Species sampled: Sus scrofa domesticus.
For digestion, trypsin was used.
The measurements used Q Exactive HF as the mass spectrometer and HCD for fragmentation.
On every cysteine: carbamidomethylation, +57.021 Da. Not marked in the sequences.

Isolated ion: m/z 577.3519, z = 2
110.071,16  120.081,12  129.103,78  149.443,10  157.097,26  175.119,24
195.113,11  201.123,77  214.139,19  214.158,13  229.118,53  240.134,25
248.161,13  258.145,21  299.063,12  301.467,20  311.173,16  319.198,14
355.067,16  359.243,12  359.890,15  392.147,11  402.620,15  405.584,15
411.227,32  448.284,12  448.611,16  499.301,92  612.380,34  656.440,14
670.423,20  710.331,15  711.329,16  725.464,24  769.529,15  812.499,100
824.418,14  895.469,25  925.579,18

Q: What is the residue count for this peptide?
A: 10 amino acid residues.

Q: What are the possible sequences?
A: {"DLLSLIPVQR": "99%"}

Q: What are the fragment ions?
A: 175.12 y1, 201.12 a2, 229.12 b2, 411.23 b4-H2O, 499.30 y4, 612.38 y5, 725.46 y6, 812.50 y7, 925.58 y8

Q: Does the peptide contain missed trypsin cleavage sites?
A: None.